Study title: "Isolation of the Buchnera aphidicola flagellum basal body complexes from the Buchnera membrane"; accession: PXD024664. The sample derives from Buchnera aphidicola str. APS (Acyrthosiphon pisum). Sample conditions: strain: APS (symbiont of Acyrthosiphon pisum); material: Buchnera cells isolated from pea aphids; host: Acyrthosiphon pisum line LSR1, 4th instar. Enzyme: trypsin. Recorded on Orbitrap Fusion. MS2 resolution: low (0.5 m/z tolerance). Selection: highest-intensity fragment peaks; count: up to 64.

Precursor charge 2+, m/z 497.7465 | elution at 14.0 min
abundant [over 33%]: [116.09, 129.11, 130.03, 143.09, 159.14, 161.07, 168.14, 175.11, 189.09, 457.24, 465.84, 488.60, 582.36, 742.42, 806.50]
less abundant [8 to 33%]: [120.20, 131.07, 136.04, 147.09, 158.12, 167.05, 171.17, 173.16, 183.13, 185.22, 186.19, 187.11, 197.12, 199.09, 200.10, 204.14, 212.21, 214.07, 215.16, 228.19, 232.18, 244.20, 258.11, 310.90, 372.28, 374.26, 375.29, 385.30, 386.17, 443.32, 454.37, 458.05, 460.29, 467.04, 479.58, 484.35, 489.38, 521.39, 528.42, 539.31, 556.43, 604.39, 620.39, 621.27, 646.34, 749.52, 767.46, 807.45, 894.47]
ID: STGEVM[+15.9949]GIGK (secure)
PTMs: oxidation on M6; Formula: C40H71N11O16S; Explained intensity: 34%; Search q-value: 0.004; Residues the ladder does not order: G7-I8
Ion assignments:
m/z 129.11: y1-H2O
m/z 147.09: y1
m/z 161.07: a2
m/z 171.17: b2-H2O
m/z 186.19: y2-H2O
m/z 187.11: y2-NH3
m/z 189.09: b2
m/z 204.14: y2
m/z 228.19: b3-H2O
m/z 310.90: y6^2
m/z 374.26: y4
m/z 454.37: y9^2
m/z 488.60: p-H2O^2
m/z 521.39: y5
m/z 620.39: y6
m/z 749.52: y7
m/z 806.50: y8
m/z 807.45: y8 iso1